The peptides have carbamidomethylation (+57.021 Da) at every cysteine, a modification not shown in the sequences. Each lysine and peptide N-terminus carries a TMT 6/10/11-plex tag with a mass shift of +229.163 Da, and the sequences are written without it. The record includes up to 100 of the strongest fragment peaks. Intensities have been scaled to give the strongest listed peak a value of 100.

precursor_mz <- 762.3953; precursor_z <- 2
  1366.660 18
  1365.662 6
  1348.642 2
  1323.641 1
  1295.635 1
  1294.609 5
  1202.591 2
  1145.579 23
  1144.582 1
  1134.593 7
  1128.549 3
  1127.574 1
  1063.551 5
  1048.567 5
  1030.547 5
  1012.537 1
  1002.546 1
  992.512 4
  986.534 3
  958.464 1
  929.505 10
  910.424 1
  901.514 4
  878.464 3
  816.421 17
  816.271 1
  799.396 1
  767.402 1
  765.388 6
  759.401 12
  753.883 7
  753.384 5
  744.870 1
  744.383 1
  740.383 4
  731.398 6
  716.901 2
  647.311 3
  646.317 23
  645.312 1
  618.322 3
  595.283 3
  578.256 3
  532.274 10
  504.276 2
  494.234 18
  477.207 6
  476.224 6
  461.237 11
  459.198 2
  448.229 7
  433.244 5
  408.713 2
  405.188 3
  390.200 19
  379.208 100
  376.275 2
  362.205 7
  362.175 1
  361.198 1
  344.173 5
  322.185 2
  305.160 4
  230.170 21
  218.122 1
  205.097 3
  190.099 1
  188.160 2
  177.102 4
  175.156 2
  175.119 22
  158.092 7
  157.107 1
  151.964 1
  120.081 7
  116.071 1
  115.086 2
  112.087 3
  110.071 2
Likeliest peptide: CAANLGLTN(deam)GFR (confident, 99%)
Mods: deamidation on N9; Formula: C62[13C]4H107N18[15N]O20S; Precursor error: -0.3 ppm; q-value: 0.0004; Observed mass: 1522.776 Da
Peaks accounted for: 112.087 -> imm. R-NH3, 120.081 -> imm. F, 157.107 -> y1-H2O, 158.092 -> y1-NH3, 175.119 -> y1, 177.102 -> internal GF-CO, 205.097 -> internal GF, 230.170 -> whole tag, 305.160 -> y2-NH3, 322.185 -> y2, 361.198 -> y3-H2O, 362.205 -> a1, 379.208 -> y3, 390.200 -> b1, 433.244 -> a2, 461.237 -> b2, 476.224 -> y4-H2O, 477.207 -> y4-NH3, 494.234 -> y4, 504.276 -> a3, 532.274 -> b3, 578.256 -> y5-NH3, 595.283 -> y5, 618.322 -> a4, 646.317 -> b4, 753.384 -> p-H2O++, 753.883 -> p-NH3++, 759.401 -> b5, 765.388 -> y7, 799.396 -> b6-NH3, 816.421 -> b6, 878.464 -> y8, 901.514 -> a7, 929.505 -> b7, 992.512 -> y9, 1012.537 -> b8-H2O, 1030.547 -> b8, 1063.551 -> y10, 1127.574 -> b9-H2O, 1128.549 -> b9-NH3, 1134.593 -> y11, 1145.579 -> b9, 1202.591 -> b10

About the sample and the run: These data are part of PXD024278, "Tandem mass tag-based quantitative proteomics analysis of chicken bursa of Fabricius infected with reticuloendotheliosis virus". Source species: Gallus gallus. Conditions of this sample: strain: specific-pathogen-free chicken; material: bursa of Fabricius; fraction: 5. The protease here was trypsin. Instrument: Q Exactive Plus, HCD.